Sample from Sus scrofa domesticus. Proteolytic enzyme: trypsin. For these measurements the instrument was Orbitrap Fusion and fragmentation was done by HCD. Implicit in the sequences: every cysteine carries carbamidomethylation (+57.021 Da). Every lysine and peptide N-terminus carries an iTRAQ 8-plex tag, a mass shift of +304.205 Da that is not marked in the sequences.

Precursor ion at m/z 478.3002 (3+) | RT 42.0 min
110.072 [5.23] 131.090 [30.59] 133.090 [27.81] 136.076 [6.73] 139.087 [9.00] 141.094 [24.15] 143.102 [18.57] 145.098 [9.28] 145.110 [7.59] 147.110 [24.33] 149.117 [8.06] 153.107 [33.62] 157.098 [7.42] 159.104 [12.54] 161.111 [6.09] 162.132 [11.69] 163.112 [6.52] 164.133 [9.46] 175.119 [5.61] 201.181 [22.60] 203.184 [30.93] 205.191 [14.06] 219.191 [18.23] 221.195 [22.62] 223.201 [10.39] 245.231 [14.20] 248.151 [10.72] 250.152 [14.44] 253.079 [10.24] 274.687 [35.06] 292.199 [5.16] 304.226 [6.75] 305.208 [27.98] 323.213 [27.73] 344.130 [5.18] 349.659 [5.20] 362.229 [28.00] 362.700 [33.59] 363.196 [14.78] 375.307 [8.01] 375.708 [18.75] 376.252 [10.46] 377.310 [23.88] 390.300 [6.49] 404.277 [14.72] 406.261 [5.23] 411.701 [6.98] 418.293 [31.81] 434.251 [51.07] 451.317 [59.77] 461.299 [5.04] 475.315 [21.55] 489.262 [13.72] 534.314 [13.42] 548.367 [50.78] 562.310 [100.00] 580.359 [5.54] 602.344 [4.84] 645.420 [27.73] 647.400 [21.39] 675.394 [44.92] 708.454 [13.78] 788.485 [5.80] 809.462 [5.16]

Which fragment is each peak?
451.317 y1 +K, 548.367 y2 +P, 274.687 y2^2, 645.420 y3 +P, 323.213 y3^2, 434.251 b1 +E, 562.310 b2 +Q, 675.394 b3 +L, 406.261 a1, 534.314 a2, 647.400 a3

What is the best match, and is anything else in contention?
  EQLLPPK (98%)

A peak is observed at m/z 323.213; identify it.
Assignment for m/z 323.213: y3^2, i.e. the last 3 residues (PPK), charge 2+.

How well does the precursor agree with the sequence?
Calc. m/z 478.3043, error -8.6 ppm.

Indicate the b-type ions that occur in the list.
b1, b2 and b3.